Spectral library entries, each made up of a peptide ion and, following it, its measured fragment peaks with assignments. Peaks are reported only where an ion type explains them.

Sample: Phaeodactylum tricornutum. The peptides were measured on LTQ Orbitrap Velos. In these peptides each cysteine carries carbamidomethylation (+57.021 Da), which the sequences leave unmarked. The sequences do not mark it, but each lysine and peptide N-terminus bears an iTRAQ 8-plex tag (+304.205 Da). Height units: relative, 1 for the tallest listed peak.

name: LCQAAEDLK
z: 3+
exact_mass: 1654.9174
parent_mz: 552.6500
Mass  rel_int  assignment
102.055  0.055  Imm-E
133.042  0.056  Imm-C(cam)
201.086  0.076  int. AE
245.075  0.059  int. ED
282.703  0.097  y2²⁺
289.093  0.075  int. CQ
305.209  0.089  tag ion
316.112  0.099  int. AED
404.736  0.058  y4²⁺
418.291  0.417  b1
451.314  1.000  y1
564.397  0.382  y2
578.321  0.209  b2
679.425  0.470  y3
706.380  0.396  b3
777.416  0.474  b4
790.449  0.059  y4-H2O
808.465  0.424  y4
848.453  0.274  b5
879.503  0.269  y5
977.485  0.050  b6
1092.524  0.341  b7
//
Posterior probability: 0.90

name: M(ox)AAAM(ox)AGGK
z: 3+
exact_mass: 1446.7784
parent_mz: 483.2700
Mass  rel_int  assignment
104.053  0.082  Imm-M
360.221  0.117  y5-CH4SO²⁺
392.220  0.167  y5²⁺
451.314  0.153  y1
452.245  0.167  b1
461.931  0.713  parent-CH4SO³⁺
508.336  0.359  y2
523.282  0.291  b2
565.358  0.931  y3
566.328  0.081  a3
594.323  0.343  b3
601.359  0.069  b4-CH4SO
636.395  0.681  y4
665.357  1.000  b4
748.391  0.083  b5-CH4SO
783.428  0.124  y5
812.392  0.286  b5
854.467  0.095  y6
//
Posterior probability: 0.99

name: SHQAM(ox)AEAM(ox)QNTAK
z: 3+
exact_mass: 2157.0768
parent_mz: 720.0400
Mass  rel_int  assignment
219.079  0.064  int. AM(ox)
276.103  0.055  int. M(ox)Q
305.214  0.075  tag ion
329.183  0.101  b3²⁺
364.703  0.155  b4²⁺
392.240  0.100  b1
424.248  0.099  y5-H2O²⁺
433.254  0.094  y5²⁺
438.218  0.308  b5²⁺
451.315  0.539  y1
473.739  0.240  b6²⁺
498.258  0.080  y6-NH3²⁺
506.772  0.068  y6²⁺
522.352  0.585  y2
529.302  0.156  b2
538.259  0.734  b7²⁺
573.777  1.000  b8²⁺
623.399  0.472  y3
638.288  0.051  b9-H2O²⁺
647.294  0.633  b9²⁺
657.359  0.189  b3
698.698  0.584  parent-CH4SO³⁺
711.326  0.280  b10²⁺
714.026  0.388  parent-H2O³⁺
714.359  0.681  parent-NH3³⁺
728.401  0.060  b4
737.442  0.619  y4
759.838  0.072  b11-NH3²⁺
768.346  0.284  b11²⁺
809.865  0.132  b12-H2O²⁺
818.871  0.255  b12²⁺
848.476  0.224  y5-NH3
865.502  0.318  y5
875.431  0.156  b5
946.470  0.100  b6
948.537  0.063  y6-CH4SO
1012.537  0.278  y6
1066.542  0.066  y7-NH3
1075.510  0.321  b7
1082.542  0.060  b8-CH4SO
1083.572  0.178  y7
1146.552  0.216  b8
1229.594  0.069  b9-CH4SO
1293.580  0.141  b9
//
Posterior probability: 0.90

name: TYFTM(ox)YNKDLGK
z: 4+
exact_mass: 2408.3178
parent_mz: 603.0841
Mass  rel_int  assignment
136.076  0.965  Imm-Y
249.091  0.071  int. TM(ox)
278.114  0.072  int. YN
305.215  0.144  tag ion
406.259  0.345  b1
451.316  0.434  y1
508.337  0.998  y2
541.326  0.177  a2
547.346  0.072  int. NK
548.336  0.107  int. KD
551.311  0.179  b2-H2O
569.321  1.000  b2
584.876  0.344  y5²⁺
587.082  0.109  parent-CH4SO⁴⁺
587.335  0.138  parent-CH4SO⁴⁺ 13C
621.421  0.386  y3
641.899  0.536  y6²⁺
662.374  0.203  int. NKD
688.396  0.177  a3
714.922  0.078  y7-NH3²⁺
716.390  0.560  b3
723.430  0.583  y7²⁺
736.449  0.518  y4
764.952  0.095  y8-CH4SO²⁺
796.947  0.201  y8²⁺
799.427  0.488  b4-H2O
815.480  0.091  y9-CH4SO²⁺
817.436  0.338  b4
825.440  0.168  int. YNKD
847.473  0.193  y9²⁺
894.957  0.107  b9²⁺
964.474  0.267  b5
//
Posterior probability: 0.99